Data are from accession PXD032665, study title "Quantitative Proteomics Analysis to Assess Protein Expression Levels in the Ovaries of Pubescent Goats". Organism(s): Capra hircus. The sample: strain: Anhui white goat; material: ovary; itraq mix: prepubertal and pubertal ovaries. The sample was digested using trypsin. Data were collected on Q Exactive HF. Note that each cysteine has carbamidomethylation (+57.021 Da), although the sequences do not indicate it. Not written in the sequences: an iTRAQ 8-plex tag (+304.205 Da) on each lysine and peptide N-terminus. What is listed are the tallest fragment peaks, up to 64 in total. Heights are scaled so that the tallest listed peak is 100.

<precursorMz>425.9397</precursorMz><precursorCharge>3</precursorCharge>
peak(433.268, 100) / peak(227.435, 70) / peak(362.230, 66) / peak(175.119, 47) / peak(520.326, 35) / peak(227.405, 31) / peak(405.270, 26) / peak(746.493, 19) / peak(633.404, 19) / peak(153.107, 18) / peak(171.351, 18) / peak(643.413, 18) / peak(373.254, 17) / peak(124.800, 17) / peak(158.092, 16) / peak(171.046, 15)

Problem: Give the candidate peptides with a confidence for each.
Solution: {"GAPLLFVVR": "99%"}

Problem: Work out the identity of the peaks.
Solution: 158.092 = y1-NH3+ | 175.119 = y1+ | 362.230 = b1+ | 373.254 = y3+ | 405.270 = a2+ | 433.268 = b2+ | 520.326 = y4+ | 633.404 = y5+ | 643.413 = b4+ | 746.493 = y6+